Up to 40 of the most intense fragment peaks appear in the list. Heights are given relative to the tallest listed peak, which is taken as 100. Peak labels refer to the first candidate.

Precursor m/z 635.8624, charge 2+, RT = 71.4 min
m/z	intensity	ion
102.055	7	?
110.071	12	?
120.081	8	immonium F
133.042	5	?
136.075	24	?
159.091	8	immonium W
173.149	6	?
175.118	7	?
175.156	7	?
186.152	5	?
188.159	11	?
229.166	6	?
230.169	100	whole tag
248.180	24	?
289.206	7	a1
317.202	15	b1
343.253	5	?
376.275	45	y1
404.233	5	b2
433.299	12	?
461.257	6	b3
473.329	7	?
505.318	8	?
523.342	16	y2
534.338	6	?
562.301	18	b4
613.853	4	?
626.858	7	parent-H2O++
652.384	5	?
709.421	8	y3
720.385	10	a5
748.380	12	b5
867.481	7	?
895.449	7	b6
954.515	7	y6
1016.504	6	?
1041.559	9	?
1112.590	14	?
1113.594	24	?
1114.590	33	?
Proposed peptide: (+229.16)-SSGTWFK(+229.16)
Chance of being right: 0.99
Modified residues: a TMT 6/10/11-plex tag on the N-terminus and a TMT 6/10/11-plex tag on K7 | Elemental formula: C54[13C]8H93N11[15N]2O15 | Error: -1.6 ppm | Matched intensity: 52% | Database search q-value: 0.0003 | Source protein: Sushi domain-containing protein (CFH, A0ABI7ZF47) | Position in protein: 521-527 | Residues whose order the peaks leave open: none

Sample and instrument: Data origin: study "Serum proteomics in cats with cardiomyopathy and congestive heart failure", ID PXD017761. Sample source (organism): Felis catus. The study looks for serum protein biomarkers of feline primary cardiomyopathy with congestive heart failure. Serum from cats with cardiomyopathy and congestive heart failure, cats with asymptomatic cardiomyopathy and healthy cats was compared by TMT-based quantitative proteomics. Each run is a TMT sixplex pool of five samples plus a pooled internal standard. Conditions of this sample: material: serum. Protein cleavage by trypsin. Measurements were performed with Q Exactive as the instrument.